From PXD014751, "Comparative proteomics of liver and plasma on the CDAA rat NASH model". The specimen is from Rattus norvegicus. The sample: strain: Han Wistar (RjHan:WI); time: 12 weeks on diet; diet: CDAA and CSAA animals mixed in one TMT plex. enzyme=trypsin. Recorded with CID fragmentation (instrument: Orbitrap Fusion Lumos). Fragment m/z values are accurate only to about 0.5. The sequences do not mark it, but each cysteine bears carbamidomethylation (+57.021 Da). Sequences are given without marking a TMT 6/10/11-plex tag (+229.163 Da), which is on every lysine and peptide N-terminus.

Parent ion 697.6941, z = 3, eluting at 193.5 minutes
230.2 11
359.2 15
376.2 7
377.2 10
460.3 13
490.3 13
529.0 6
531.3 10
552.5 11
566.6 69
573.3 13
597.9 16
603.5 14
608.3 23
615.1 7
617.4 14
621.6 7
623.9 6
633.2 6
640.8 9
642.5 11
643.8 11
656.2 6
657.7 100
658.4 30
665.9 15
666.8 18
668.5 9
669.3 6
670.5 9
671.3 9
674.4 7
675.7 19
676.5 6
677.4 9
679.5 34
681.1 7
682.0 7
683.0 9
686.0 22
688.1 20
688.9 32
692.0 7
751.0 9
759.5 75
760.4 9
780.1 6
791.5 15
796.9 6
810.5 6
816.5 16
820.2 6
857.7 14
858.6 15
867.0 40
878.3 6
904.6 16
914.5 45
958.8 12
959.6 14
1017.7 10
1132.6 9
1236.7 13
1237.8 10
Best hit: LQWCDEATVGEITLAR [confident]
Mods: only the fixed ones
Molecular formula: C88[13C]4H148N23[15N]O29S
Error: -3.1 ppm
Share of listed intensity explained: 40%
Bond coverage: 6 of 15
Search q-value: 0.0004
Source protein: Metaxin 2 (Mtx2, A0A8I5ZX94)
Protein's organism: Rattus norvegicus
Measured neutral mass: 2090.060 Da
Termini: one end was not made by the enzyme
Ions assigned: 359.2 y3, 460.3 y4, 573.3 y5, 759.5 y7, 858.6 y8, 959.6 y9, 1132.6 b7, 617.4 b8++, 666.8 b9++, 816.5 b12++, 867.0 b13++, 751.0 b11-H2O++, 657.7 b9-H2O++ or b3, 914.5 b14-H2O++ or b5-H2O, 692.0 p-H2O+++, 760.4 y7 isotope